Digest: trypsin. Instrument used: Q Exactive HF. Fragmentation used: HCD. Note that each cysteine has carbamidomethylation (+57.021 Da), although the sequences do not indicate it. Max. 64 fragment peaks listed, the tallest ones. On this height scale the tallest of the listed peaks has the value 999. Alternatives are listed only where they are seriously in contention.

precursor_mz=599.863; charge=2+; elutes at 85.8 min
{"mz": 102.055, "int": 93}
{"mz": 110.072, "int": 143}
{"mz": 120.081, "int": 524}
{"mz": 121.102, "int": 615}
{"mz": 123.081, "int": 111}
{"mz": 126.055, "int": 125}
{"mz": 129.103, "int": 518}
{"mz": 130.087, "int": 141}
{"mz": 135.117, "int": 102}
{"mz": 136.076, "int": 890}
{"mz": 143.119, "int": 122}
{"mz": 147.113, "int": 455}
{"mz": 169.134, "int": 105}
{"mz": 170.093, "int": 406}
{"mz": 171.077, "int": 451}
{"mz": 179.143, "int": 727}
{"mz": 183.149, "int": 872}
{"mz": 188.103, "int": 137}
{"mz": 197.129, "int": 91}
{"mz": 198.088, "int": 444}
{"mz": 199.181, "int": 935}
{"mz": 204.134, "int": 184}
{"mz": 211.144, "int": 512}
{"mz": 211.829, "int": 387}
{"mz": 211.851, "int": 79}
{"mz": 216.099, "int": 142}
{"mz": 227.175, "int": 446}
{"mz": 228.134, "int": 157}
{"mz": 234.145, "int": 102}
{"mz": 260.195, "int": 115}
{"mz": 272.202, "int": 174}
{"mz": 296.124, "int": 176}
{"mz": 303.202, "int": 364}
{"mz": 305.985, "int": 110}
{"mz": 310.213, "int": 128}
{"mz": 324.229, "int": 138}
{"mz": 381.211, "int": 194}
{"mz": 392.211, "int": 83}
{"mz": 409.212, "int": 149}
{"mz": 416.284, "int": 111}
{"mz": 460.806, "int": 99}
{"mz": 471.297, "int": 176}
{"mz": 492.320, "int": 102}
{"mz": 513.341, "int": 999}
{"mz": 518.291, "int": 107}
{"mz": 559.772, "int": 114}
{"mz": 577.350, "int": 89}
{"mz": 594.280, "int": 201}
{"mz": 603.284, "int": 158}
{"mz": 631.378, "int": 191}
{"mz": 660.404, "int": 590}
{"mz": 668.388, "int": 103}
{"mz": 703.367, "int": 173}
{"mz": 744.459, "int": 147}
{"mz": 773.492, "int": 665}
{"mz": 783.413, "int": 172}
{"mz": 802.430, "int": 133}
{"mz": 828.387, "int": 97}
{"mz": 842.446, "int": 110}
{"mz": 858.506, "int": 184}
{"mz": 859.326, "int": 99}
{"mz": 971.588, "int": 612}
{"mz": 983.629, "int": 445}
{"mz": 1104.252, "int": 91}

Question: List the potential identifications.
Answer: QSPILFPIVGK
Conf.: 0.99

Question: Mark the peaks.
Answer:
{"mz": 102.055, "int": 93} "n/a"
{"mz": 110.072, "int": 143} "n/a"
{"mz": 120.081, "int": 524} "imm F"
{"mz": 121.102, "int": 615} "n/a"
{"mz": 123.081, "int": 111} "n/a"
{"mz": 126.055, "int": 125} "n/a"
{"mz": 129.103, "int": 518} "y1-H2O"
{"mz": 130.087, "int": 141} "y1-NH3"
{"mz": 135.117, "int": 102} "n/a"
{"mz": 136.076, "int": 890} "n/a"
{"mz": 143.119, "int": 122} "n/a"
{"mz": 147.113, "int": 455} "y1"
{"mz": 169.134, "int": 105} "n/a"
{"mz": 170.093, "int": 406} "n/a"
{"mz": 171.077, "int": 451} "n/a"
{"mz": 179.143, "int": 727} "n/a"
{"mz": 183.149, "int": 872} "n/a"
{"mz": 188.103, "int": 137} "a2"
{"mz": 197.129, "int": 91} "n/a"
{"mz": 198.088, "int": 444} "b2-H2O"
{"mz": 199.181, "int": 935} "n/a"
{"mz": 204.134, "int": 184} "y2"
{"mz": 211.144, "int": 512} "n/a"
{"mz": 211.829, "int": 387} "n/a"
{"mz": 211.851, "int": 79} "n/a"
{"mz": 216.099, "int": 142} "b2"
{"mz": 227.175, "int": 446} "n/a"
{"mz": 228.134, "int": 157} "n/a"
{"mz": 234.145, "int": 102} "n/a"
{"mz": 260.195, "int": 115} "n/a"
{"mz": 272.202, "int": 174} "n/a"
{"mz": 296.124, "int": 176} "b3-NH3"
{"mz": 303.202, "int": 364} "y3"
{"mz": 305.985, "int": 110} "n/a"
{"mz": 310.213, "int": 128} "internal-PIV"
{"mz": 324.229, "int": 138} "internal-PIL"
{"mz": 381.211, "int": 194} "n/a"
{"mz": 392.211, "int": 83} "n/a"
{"mz": 409.212, "int": 149} "b4-NH3"
{"mz": 416.284, "int": 111} "y4"
{"mz": 460.806, "int": 99} "n/a"
{"mz": 471.297, "int": 176} "internal-PILF"
{"mz": 492.320, "int": 102} "y9++"
{"mz": 513.341, "int": 999} "y5"
{"mz": 518.291, "int": 107} "n/a"
{"mz": 559.772, "int": 114} "n/a"
{"mz": 577.350, "int": 89} "n/a"
{"mz": 594.280, "int": 201} "n/a"
{"mz": 603.284, "int": 158} "n/a"
{"mz": 631.378, "int": 191} "n/a"
{"mz": 660.404, "int": 590} "y6"
{"mz": 668.388, "int": 103} "b6-H2O"
{"mz": 703.367, "int": 173} "n/a"
{"mz": 744.459, "int": 147} "n/a"
{"mz": 773.492, "int": 665} "y7"
{"mz": 783.413, "int": 172} "n/a"
{"mz": 802.430, "int": 133} "n/a"
{"mz": 828.387, "int": 97} "n/a"
{"mz": 842.446, "int": 110} "n/a"
{"mz": 858.506, "int": 184} "n/a"
{"mz": 859.326, "int": 99} "n/a"
{"mz": 971.588, "int": 612} "n/a"
{"mz": 983.629, "int": 445} "y9"
{"mz": 1104.252, "int": 91} "n/a"

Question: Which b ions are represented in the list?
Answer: b2.

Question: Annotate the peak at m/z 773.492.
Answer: Identity of m/z 773.492: y7 - the last 7 residues (LFPIVGK), charge 1+.

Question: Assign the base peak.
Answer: The peak at m/z 513.341 is assigned to y5, which represents the last 5 residues (PIVGK), charge 1+.

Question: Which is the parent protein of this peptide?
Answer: Glycoside hydrolase-type carbohydrate-binding protein (CD630_34400, Q180T9), residues 44 to 54.